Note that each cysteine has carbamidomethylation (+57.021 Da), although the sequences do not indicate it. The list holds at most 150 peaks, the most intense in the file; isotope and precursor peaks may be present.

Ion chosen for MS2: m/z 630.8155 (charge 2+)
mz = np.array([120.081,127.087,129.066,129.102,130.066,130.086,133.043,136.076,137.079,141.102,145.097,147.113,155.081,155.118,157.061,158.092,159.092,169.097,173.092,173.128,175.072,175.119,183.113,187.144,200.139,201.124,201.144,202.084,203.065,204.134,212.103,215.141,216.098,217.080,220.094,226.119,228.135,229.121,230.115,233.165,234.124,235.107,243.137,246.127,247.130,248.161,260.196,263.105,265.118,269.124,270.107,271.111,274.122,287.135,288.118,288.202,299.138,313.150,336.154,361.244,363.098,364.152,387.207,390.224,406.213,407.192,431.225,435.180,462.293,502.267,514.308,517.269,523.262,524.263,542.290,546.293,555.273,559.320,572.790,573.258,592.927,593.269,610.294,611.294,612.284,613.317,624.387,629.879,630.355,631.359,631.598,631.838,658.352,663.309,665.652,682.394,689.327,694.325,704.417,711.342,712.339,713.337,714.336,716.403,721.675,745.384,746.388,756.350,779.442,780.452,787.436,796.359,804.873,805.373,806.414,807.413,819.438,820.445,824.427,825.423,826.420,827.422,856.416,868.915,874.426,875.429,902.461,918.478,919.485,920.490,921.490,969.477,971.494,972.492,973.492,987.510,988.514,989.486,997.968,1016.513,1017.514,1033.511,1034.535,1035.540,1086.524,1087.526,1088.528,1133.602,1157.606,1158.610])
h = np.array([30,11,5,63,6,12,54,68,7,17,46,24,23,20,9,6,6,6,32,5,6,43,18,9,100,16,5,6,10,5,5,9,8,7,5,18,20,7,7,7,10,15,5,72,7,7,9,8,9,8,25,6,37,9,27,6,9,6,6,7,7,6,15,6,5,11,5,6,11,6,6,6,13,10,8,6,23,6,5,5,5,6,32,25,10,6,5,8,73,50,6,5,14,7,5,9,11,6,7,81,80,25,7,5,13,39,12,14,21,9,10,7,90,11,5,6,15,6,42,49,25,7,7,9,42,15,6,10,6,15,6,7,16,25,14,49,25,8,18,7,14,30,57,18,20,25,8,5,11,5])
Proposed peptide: CLLESGSPELR [99%]
Modifications: only the fixed ones; Elemental formula: C52H89N15O19S; Precursor error: -1.2 ppm; Explained intensity: 20%; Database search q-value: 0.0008; Protein's organism: Dicentrarchus labrax; Order not fixed by the main ion series: C1-L2, G6-E9
Matched peaks: 246.127 is a2, 133.043 is a1, 987.510 is y9, 175.119 is y1, 874.426 is y8, 745.384 is y7, 274.122 is b2, 988.514 is y9 13C, 1087.526 is b10 13C, 1086.524 is b10, 875.429 is y8 13C, 387.207 is b3, 658.352 is y6, 746.388 is y7 13C, 1088.528 is b10 13C2, 542.290 is y10-NH3++, 247.130 is a2 13C, 856.416 is y8-H2O, 288.202 is y2, 158.092 is y1-NH3

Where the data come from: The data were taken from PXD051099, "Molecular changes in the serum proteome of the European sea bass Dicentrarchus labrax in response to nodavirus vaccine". Biological source: Dicentrarchus labrax. Sample conditions: material: blood serum. The peptides come from proteins digested with trypsin. Tandem mass spectra were obtained on Orbitrap Exploris 480.